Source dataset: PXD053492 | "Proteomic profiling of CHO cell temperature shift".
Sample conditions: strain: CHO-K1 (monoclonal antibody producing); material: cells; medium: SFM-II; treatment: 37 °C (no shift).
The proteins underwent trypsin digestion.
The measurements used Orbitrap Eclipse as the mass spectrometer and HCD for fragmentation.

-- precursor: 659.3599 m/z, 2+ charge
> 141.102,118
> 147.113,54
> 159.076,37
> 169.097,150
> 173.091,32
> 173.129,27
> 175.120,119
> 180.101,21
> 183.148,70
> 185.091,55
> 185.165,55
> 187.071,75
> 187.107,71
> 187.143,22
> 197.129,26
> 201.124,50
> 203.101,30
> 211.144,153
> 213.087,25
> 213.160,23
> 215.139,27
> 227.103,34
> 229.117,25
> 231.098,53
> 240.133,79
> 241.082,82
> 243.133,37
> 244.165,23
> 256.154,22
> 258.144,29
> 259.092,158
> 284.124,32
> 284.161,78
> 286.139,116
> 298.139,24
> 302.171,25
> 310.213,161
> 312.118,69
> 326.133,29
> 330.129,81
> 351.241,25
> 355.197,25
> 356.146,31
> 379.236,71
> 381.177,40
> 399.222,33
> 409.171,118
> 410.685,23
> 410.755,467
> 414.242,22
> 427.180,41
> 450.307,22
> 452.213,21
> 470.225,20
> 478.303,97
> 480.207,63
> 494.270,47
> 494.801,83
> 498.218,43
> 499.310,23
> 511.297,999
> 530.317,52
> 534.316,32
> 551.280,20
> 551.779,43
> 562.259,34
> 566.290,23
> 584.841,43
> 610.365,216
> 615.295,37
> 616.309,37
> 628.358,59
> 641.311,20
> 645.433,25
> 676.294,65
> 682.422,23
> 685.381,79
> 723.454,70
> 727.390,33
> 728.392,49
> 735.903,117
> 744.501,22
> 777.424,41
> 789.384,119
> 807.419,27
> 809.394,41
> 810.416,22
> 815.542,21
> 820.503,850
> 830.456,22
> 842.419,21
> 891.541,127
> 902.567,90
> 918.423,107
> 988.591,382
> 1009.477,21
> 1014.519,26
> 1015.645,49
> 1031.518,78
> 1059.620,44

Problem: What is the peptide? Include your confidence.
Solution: EEAPAPLVPPAAR
ID confidence: confident, 99%
Other contenders: nothing close

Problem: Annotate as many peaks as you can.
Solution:
int(AP-CO): 141.102
int(AP): 169.097
y1+: 175.120
int(PL-CO): 183.148
int(LV-CO): 185.165
int(VP): 197.129
int(PL): 211.144
int(LV): 213.160
a2+: 231.098
int(APA): 240.133
b2-H2O+: 241.082
b2+: 259.092
int(EAP): 298.139
int(PLV): 310.213
b3-H2O+: 312.118
b3+: 330.129
b4-H2O+: 409.171
y8++: 410.755
y4+: 414.242
b4+: 427.180
a5+: 470.225
int(PAPLV): 478.303
b5-H2O+: 480.207
y5-NH3+: 494.270
y10++: 494.801
b5+: 498.218
y5+: 511.297
y11++: 530.317
y6+: 610.365
y7+: 723.454
b8+: 807.419
y8+: 820.503
y9+: 891.541
y10+: 988.591
y11+: 1059.620

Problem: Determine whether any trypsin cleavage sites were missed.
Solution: No missed cleavages.

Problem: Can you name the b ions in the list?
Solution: b2, b3, b4, b5 and b8.